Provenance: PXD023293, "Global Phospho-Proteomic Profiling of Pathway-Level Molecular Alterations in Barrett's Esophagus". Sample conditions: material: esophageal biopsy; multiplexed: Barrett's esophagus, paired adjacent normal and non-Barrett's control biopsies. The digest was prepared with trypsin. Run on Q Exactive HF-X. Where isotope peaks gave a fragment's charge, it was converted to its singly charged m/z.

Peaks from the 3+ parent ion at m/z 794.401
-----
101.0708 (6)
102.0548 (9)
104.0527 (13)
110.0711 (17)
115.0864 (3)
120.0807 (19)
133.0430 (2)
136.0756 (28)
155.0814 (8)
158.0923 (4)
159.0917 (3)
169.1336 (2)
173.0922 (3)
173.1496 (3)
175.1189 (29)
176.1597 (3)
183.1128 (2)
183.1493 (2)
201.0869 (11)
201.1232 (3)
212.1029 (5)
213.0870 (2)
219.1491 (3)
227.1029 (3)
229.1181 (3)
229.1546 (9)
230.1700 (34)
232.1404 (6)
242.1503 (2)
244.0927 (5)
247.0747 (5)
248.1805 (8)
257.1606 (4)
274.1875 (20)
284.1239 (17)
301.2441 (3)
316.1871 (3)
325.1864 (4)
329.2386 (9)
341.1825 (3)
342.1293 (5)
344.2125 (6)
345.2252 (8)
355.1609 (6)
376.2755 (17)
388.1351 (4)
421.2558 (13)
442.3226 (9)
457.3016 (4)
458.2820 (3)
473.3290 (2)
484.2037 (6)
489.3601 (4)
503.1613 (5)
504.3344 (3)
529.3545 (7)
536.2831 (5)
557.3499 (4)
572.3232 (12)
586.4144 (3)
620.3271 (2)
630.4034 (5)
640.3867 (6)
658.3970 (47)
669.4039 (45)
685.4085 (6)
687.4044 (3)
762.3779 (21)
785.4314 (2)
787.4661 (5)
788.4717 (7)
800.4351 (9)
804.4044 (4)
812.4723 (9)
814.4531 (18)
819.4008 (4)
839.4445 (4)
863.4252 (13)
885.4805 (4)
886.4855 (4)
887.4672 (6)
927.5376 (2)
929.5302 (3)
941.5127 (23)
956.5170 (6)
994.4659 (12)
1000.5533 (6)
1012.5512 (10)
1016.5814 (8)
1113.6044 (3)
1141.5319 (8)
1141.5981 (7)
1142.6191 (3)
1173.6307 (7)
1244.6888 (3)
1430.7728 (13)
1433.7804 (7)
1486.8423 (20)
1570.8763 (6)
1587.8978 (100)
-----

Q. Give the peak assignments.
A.
y1 +R 175.1189
y2 +V 274.1875
y3 +F 421.2558
y4 +D 536.2831
y6 +PE 762.3779
y7 +T 863.4252
y8 +M 994.4659
y9 +F 1141.5319
b1 +[TMT6plex]-V 329.2386
b2 +I 442.3226
b3 +S 529.3545
b4 +E 658.3970
b6 +PG 812.4723
b7 +E 941.5127
b8 +A 1012.5512
b9 +E 1141.5981
y1-NH3 158.0923
y2-NH3 257.1606
b4-H2O 640.3867
a1 301.2441
a4 630.4034
a9 1113.6044
internal EPG 284.1239
internal PED 342.1293
internal PGEA 355.1609
internal PGEAE 484.2037
immonium E 102.0548
immonium M 104.0527
immonium F 120.0807
cleaved tag 230.1700

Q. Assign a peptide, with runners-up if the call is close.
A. [TMT6plex]-VISEPGEAEVFMTPEDFVR
P(correct): 99%

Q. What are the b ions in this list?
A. b1, b2, b3, b4, b6, b7, b8 and b9.